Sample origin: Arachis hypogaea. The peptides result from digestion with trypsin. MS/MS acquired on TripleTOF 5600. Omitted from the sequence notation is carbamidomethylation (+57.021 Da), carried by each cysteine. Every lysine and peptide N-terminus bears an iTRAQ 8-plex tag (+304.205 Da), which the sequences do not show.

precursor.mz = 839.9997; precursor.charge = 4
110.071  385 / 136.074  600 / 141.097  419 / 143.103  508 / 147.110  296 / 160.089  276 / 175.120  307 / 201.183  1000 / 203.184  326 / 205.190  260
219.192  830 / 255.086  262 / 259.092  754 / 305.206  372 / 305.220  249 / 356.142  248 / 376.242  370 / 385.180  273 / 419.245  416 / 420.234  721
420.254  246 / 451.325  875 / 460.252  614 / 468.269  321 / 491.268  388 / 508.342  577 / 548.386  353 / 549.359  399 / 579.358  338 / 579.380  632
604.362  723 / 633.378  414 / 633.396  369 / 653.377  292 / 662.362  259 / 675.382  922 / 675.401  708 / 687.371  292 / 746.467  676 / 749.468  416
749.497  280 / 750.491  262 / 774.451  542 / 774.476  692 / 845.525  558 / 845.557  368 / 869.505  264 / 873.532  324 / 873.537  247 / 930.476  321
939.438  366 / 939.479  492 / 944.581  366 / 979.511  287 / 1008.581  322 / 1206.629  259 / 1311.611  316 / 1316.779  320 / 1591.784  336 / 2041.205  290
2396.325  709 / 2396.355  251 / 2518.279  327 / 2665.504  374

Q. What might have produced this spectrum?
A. DALAVVAEVAHKVEPEEIVGIAGK
Estimated confidence: 99%

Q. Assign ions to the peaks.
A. imm. H 110.071 | b1 420.234 | y1 451.325 | b2 491.268 | y2 508.342 | y3 579.380 | b3 604.362 | b4 675.401 | b5 774.476 | b6 873.537 | b7 944.581 | y10 1316.779 | b14 2041.205 | b17 2396.325 | y17-NH3 2396.355 | b20 2665.504

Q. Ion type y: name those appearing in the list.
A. y1, y2, y3 and y10.